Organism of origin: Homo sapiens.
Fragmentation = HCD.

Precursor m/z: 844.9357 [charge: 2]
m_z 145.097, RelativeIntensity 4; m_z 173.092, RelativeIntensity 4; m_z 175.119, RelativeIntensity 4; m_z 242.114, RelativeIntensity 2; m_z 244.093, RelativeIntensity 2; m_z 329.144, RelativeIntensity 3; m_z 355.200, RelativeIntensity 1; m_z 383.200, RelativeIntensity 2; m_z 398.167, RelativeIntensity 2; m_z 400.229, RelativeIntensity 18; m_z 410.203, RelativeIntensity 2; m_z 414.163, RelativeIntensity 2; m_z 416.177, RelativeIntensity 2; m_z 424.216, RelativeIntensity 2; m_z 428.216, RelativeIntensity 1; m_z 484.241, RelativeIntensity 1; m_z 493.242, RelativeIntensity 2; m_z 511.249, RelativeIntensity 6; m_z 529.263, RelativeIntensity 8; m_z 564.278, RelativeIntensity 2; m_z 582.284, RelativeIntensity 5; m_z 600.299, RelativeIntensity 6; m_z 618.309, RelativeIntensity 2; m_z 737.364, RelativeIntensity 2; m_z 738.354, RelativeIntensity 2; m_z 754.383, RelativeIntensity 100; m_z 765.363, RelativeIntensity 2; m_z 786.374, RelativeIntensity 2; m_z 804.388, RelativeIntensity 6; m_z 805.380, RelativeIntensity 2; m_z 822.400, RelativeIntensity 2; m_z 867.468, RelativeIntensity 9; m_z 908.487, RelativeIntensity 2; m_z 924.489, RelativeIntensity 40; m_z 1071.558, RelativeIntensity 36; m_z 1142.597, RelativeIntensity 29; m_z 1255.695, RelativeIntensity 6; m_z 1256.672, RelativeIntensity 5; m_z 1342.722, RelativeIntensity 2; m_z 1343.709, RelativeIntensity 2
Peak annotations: 175.119 y1, 400.229 y3, 754.383 y6, 867.468 y7, 924.489 y8, 1071.558 y9, 1142.597 y10, 1342.722 y12, 173.092 b2, 618.309 b7, 822.400 b9, 383.200 y3-NH3, 737.364 y6-NH3, 242.114 b3-H2O, 329.144 b4-H2O, 416.177 b5-H2O, 600.299 b7-H2O, 804.388 b9-H2O, 145.097 a2
Best candidate: TASSSLAFGIPQEPQR
Confidence in the match: confident
Other contenders: nothing close
Mods: none
Monoisotopic mass: 1687.8529 Da
Precursor error: +2.3 ppm
Share of listed intensity explained: 83%
Order not fixed by the main ion series: T1-A2, S5-L6, P11-E13, P14-Q15